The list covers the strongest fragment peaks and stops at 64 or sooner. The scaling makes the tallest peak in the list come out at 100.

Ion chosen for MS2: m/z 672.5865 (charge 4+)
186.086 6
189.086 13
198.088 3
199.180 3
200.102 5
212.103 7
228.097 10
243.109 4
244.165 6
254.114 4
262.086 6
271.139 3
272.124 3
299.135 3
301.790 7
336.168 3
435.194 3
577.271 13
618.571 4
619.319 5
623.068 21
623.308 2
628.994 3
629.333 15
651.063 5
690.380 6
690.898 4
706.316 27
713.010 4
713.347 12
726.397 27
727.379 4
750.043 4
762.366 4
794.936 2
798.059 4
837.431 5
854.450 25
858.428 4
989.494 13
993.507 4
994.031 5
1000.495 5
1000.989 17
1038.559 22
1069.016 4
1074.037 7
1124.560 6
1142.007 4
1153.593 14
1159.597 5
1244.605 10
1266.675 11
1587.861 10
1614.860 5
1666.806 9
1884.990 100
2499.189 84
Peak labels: 244.165 y2, 726.397 y5, 854.450 y6, 1038.559 y8, 1153.593 y9, 1266.675 y10, 690.380 y11++, 1587.861 y13, 1884.990 y16, 628.994 y16+++, 993.507 y17++, 1244.605 y22++, 200.102 b3, 837.431 y6-NH3, 336.168 b5-H2O, 189.086 internal ST, 212.103 internal GPG, 262.086 internal TC[Carbamidomethyl], 299.135 internal GPGS, 435.194 internal PAEH, 619.319 internal PAEHAL
Suggested sequence: AAGPGSTC[Carbamidomethyl]TPAEHALIDALQYRYPK
ID confidence: 0.90
Alternatives: none in contention
Chemical formula: C118H183N33O37S | Explained intensity: 46% | Backbone bonds with an ion: 11 of 24 | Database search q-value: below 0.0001 | Protein match: TPR domain protein (SMACR_09518, A0A8S8ZQ85) | Species: Sordaria macrospora | Precursor neutral mass: 2686.317 Da | Stretches of unproven order: A1-G3, P4-C8, P10-E12, H13-A14, A18-L19, Y21-Y23, P24-K25

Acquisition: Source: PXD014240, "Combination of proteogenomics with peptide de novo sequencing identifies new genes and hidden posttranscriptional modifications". organism=Sordaria macrospora. Experimental condition: strain: R19027 (wild type); genotype: wild type; genome: PRJNA391581; material: mycelium; time: 7 days; medium: BMM liquid medium; method: trypsin digestion, pH 8. The protease here was trypsin.